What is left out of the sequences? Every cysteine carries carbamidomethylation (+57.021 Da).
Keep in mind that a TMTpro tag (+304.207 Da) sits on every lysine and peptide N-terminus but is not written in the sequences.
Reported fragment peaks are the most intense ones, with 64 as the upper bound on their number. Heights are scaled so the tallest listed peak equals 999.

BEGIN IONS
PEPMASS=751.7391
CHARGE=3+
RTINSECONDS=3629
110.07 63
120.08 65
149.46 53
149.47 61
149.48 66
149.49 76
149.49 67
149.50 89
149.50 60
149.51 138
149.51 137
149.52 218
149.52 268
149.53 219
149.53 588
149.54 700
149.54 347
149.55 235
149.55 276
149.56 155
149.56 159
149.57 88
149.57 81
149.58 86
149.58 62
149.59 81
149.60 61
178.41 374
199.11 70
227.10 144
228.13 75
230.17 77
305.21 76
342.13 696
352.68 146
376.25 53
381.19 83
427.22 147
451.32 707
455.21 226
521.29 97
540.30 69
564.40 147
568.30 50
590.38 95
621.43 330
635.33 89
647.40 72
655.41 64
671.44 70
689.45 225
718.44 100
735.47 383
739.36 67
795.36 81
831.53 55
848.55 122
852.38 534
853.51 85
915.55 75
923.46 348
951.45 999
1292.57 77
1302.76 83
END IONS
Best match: SENCGVPEDLLNGLK (99%)
Modified residues: only the fixed ones; Theoretical neutral mass: 2252.1968 Da; Error: -0.6 ppm; Protein match: Tetratricopeptide repeat protein 1 (TTC1, Q99614); Residues: 5-19; Protein's organism: Homo sapiens; Neutral mass: 2252.195 Da; Order taken from the database: S1-E2, P7-D9
Peaks accounted for:
305.21 → intact tag
342.13 → internal PED
451.32 → y1
455.21 → internal PEDL
521.29 → b2
564.40 → y2
568.30 → internal PEDLL
621.43 → y3
635.33 → b3
718.44 → y4-17
735.47 → y4
795.36 → b4
831.53 → y5-17
848.55 → y5
852.38 → b5
923.46 → a6
951.45 → b6
1292.57 → b9
1302.76 → y9

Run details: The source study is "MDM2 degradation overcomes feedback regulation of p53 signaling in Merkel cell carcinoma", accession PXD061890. Source species: Homo sapiens. The sample was digested using trypsin. The peptide ions were fragmented by HCD; the mass spectrometer was Orbitrap Fusion Lumos.